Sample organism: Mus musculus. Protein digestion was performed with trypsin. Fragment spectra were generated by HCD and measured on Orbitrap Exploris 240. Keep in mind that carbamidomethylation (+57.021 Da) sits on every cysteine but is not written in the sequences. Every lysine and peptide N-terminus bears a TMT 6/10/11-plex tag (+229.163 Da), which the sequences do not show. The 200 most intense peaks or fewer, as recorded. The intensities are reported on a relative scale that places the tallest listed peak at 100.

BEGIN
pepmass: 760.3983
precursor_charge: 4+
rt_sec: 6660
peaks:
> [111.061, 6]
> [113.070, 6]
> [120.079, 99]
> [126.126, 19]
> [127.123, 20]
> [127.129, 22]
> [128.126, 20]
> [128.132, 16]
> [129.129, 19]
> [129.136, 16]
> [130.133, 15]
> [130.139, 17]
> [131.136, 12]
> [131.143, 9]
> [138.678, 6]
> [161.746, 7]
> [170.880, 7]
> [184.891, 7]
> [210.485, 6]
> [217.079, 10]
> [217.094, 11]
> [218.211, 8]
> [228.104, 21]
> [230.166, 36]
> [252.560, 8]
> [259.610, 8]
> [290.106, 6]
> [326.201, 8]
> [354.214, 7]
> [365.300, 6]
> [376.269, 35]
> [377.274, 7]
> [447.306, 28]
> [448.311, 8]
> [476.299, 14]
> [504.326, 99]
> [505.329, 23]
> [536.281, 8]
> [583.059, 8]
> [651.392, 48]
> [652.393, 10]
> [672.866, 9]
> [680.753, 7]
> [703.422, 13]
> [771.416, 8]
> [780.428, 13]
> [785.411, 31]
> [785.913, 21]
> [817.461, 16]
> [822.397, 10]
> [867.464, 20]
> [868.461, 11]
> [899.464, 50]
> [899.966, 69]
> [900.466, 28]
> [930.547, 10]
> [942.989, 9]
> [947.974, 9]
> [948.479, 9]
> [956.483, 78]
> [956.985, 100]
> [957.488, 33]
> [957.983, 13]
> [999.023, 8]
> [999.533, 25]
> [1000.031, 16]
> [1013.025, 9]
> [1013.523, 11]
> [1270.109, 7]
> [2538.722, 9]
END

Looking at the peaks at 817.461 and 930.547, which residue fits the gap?
Peak-to-peak difference 113.086; matches leucine or isoleucine (L/I), residue mass 113.084.

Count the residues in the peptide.
A total of 22 residues.

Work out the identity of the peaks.
y1	376.269
y2	447.306
y3	504.326
y4	651.392
y4++	326.201
y5	780.428
y6	867.464
b2	476.299
b4	703.422
b5	817.461
b6	930.547
b11++	785.411
b13++	899.464
b14++	956.483
b15++	1013.025
b14-NH3++	947.974
prec+++	1013.523
internal-SE	217.079
Imm-F	120.079
cleaved tag	230.166
reporter	126.126
reporter	127.123
reporter	127.129
reporter	128.126
reporter	128.132
reporter	129.129
reporter	129.136
reporter	130.133
reporter	130.139
reporter	131.136
reporter	131.143
y1 iso1	377.274
y2 iso1	448.311
y3 iso1	505.329
y4 iso1	652.393
b11++ iso1	785.913
y6 iso1	868.461
b13++ iso1	899.966
b13++ iso2	900.466
b14-NH3++ iso1	948.479
b14++ iso1	956.985
b14++ iso2	957.488
b14++ iso3	957.983

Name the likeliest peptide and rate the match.
VFLNNLCPRPEIDNIFSEFGAK
Match probability: 0.99

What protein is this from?
1-phosphatidylinositol 4,5-bisphosphate phosphodiesterase beta-1 (Plcb1, Q9Z1B3), residues 214 to 235.

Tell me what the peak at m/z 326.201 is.
Ion: y4++. m/z: 326.201. Corresponds to the last 4 residues (FGAK), charge 2+.

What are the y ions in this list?
y1, y2, y3, y4, y5 and y6.

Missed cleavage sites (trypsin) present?
It has none.